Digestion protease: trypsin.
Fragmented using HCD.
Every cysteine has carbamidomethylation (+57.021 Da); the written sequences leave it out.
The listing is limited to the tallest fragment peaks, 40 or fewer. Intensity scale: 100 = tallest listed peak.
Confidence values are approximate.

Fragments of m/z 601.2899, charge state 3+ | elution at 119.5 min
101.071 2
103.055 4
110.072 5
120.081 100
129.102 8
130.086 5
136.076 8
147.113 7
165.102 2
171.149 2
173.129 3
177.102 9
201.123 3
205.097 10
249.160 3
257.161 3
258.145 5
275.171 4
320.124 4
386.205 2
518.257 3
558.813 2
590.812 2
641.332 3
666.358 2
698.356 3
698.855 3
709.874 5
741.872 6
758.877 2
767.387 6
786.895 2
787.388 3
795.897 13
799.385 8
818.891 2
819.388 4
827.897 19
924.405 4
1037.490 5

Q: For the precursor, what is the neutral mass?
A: Neutral mass: 1800.848 Da; formula: (m/z − 1.00728) × 3.

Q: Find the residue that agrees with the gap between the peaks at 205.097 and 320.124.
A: The difference is 115.027, which corresponds to aspartate (D), residue mass 115.027.

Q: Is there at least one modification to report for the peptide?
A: Yes, it carries oxidation on M8.

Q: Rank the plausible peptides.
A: FGDSNTVM(+15.99)RFLNEQK [99%]

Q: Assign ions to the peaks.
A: 101.07 Imm-Q, 120.08 Imm-F, 129.10 y1-H2O, 130.09 y1-NH3, 147.11 y1, 173.13 int TV-CO, 177.10 a2, 201.12 int TV, 205.10 b2, 257.16 y2-H2O, 258.15 y2-NH3, 275.17 y2, 320.12 b3, 386.21 y3-H2O, 518.26 y4, 558.81 y9-CH4SO++, 590.81 y9++, 641.33 y10++, 666.36 y11-CH4SO++, 698.36 y11++, 698.86 y11++ M+1, 709.87 y12-CH4SO++, 741.87 y12++, 767.39 y13-CH4SO++, 795.90 y14-CH4SO++, 799.39 y13++, 818.89 y14-H2O++, 827.90 y14++

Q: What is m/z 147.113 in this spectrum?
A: At m/z 147.113 the ion is y1, which denotes the last residue (K), charge 1+.

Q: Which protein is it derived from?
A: Desmoplakin (DSP, P15924), residues 917 to 931.

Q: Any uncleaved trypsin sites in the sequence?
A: The enzyme failed to cut after R9, giving a count of 1.

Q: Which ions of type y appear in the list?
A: y1, y2, y4, y9, y10, y11, y12, y13 and y14.